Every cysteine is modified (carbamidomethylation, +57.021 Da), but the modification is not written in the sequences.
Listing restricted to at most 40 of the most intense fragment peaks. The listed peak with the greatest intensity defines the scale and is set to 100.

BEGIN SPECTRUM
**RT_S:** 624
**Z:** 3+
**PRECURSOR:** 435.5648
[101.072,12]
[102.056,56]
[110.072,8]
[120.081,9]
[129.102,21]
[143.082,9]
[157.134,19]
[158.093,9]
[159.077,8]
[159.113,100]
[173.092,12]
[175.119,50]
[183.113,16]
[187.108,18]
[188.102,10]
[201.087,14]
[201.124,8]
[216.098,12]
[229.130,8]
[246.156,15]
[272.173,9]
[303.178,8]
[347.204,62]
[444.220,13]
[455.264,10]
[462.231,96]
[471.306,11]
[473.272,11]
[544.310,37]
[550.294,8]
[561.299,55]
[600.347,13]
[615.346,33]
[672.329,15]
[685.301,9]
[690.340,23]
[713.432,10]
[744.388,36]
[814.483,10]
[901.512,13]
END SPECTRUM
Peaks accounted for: 102.056 (imm E); 143.082 (int AA); 158.093 (y1-NH3); 159.077 (int SA); 173.092 (int TA); 175.119 (y1); 183.113 (int LS-H2O); 201.087 (int AE); 201.124 (int LS); 229.130 (y2-NH3); 246.156 (y2); 347.204 (y3); 444.220 (y4-H2O); 455.264 (b5-H2O); 462.231 (y4); 473.272 (b5); 544.310 (b6); 561.299 (y5); 615.346 (b7); 672.329 (y6-H2O); 690.340 (y6); 744.388 (b8)
Peptide matches:
* KGLSSAAEVDTAR: 99%
Modified residues: none
Error: -0.5 ppm
Bond coverage: 8 of 12
Protein: Efflux transporter, RND family, MFP subunit (MXAN_4175, Q1D4S3)
Position in protein: 136-148
Observed mass: 1303.673 Da

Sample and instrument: Sample organism: Myxococcus xanthus DK 1622. Experimental condition: strain: DK1622 derivative. enzyme=trypsin. Acquired on Q Exactive.